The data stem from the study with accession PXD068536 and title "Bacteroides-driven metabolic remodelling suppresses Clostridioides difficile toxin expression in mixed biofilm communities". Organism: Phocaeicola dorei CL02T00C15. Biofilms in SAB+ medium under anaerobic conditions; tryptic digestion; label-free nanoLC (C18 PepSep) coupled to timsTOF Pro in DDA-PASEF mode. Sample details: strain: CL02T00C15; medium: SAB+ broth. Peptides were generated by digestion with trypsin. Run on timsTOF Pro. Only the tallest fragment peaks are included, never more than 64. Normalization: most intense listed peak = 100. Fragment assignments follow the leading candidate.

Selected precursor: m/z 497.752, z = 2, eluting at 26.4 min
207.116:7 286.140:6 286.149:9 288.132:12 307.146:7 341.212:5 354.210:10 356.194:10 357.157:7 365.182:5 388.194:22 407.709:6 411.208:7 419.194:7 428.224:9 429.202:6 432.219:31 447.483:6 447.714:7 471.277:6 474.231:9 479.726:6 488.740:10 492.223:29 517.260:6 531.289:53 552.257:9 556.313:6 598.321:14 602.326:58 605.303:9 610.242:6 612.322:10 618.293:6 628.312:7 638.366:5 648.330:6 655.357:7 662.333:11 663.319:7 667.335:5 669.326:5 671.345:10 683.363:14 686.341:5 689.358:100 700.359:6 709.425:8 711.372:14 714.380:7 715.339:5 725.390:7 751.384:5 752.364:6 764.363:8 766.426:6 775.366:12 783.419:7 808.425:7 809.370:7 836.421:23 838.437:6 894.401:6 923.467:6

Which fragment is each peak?
286.149 = y2-NH3, 288.132 = b3-H2O, 432.219 = y3, 488.740 = precursor-H2O^2+, 531.289 = y4, 602.326 = y5, 671.345 = y6-H2O, 689.358 = y6, 836.421 = y7, 923.467 = y8

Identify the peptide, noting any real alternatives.
ASFSAVEQR - very high

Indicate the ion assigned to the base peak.
The peak at m/z 689.358 is the ion y6, which here means the last 6 residues (SAVEQR), charge 1+.